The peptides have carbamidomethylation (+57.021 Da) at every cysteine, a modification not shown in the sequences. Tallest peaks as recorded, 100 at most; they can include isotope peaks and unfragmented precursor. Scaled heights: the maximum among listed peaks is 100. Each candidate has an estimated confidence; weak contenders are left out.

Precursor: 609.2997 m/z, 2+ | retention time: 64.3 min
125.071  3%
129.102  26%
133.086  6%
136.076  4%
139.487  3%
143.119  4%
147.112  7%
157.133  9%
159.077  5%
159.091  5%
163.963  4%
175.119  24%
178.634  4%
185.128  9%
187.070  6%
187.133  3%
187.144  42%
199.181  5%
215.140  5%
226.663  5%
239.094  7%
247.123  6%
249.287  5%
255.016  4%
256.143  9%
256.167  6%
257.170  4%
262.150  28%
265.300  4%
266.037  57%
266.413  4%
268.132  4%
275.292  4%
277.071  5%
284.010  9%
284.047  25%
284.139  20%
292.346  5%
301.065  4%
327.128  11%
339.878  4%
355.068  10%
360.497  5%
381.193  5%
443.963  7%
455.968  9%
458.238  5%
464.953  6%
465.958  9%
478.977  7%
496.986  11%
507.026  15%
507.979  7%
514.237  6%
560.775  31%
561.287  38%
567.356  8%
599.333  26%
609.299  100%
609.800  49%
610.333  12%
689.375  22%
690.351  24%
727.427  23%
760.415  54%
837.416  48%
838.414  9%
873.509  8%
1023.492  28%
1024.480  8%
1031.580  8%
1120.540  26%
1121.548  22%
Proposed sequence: PPWFEGLESR
Probability correct: 99%
Next best: n/a
Monoisotopic mass: 1216.5877 Da
Bond coverage: 6 of 9
Protein: DNA fragmentation factor subunit beta (DFFB, O76075)
Location: 139-148
Species: Homo sapiens
Observed mass: 1216.585 Da
Marked peaks: 159.091 = W immonium; 175.119 = y1+; 262.150 = y2+; 381.193 = b3+; 560.775 = y9++; 609.299 = parent++; 609.800 = parent++ 13C; 690.351 = y6+; 837.416 = y7+; 838.414 = y7+ 13C; 1023.492 = y8+; 1120.540 = y9+; 1121.548 = y9+ 13C

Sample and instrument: The sample analysed here came from Homo sapiens. The experiment used HCD for fragmentation.